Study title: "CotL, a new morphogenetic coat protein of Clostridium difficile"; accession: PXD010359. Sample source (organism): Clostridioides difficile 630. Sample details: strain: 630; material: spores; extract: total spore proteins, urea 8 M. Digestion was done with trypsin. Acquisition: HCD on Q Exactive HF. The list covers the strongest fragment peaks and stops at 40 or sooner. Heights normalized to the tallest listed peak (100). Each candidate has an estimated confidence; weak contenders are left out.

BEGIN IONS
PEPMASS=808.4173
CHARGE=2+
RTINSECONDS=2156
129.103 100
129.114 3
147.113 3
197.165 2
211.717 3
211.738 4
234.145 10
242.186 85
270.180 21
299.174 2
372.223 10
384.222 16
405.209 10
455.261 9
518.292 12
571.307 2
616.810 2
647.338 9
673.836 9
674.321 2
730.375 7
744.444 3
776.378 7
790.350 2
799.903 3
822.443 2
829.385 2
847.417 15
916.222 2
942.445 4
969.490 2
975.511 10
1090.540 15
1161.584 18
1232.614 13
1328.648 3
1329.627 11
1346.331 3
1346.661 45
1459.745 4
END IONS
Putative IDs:
1) [Carbamidomethyl]-VINAADKAEELGNSK [70%]
2) something else [30%]
Interpreted peaks:
129.103: a1
242.186: a2
1346.661: y13
270.180: b2
1161.584: y11
384.222: b3
847.417: y8
1090.540: y10
1232.614: y12
518.292: y5
1329.627: y13-17
405.209: y4
234.145: y2
975.511: y9
673.836: y13^2
647.338: y6
455.261: b4
730.375: y14^2
776.378: y7
1459.745: y14
1328.648: y13-18
147.113: y1
799.903: p-17^2
616.810: y12^2
969.490: b9
299.174: int. INA
822.443: b8-18